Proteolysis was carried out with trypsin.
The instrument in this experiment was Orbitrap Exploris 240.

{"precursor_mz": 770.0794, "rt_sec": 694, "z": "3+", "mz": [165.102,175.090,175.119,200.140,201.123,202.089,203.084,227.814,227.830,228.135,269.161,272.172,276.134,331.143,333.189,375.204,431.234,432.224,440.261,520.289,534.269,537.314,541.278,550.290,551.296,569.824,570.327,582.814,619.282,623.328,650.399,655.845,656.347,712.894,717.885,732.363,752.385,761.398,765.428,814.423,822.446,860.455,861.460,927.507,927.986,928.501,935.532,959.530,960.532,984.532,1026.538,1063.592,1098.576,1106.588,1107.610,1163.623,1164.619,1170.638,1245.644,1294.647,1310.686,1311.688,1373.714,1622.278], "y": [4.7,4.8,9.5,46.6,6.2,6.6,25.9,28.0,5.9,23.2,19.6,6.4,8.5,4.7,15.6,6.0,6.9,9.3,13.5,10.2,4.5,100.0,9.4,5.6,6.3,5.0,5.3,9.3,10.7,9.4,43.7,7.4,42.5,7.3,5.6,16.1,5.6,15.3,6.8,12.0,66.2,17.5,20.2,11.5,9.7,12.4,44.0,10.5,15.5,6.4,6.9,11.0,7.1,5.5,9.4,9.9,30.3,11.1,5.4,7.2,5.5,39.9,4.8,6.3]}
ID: MAQQNKLLGNFQLGDIPPAPR 0.99
Mods: none | Chemical formula: C102H166N30O29S | Theoretical neutral mass: 2307.2158 Da | Cleavages seen: 15 of 20 | Observed mass: 2307.216 Da | Order not shown by the fragments: M1-A2, Q4-L7, P18-A19
Fragment ions: y(5) (537.31) | y(8) (822.45) | y(9) (935.53) | y(6) (650.40) | b(2) (203.08) | y(5)++ (269.16) | y(4) (440.26) | b(7) (814.42) | b(8) (927.51) | y(10) (1063.59) | y(5)-NH3 (520.29) | y(1) (175.12) | b(11)++ (623.33) | b(10)-NH3++ (541.28) | int LGNF (432.22) | int FQ (276.13) | b(10) (1098.58) | y(7) (765.43) | b(9) (984.53) | y(2) (272.17) | b(11) (1245.64) | a(2) (175.09) | b(3) (331.14)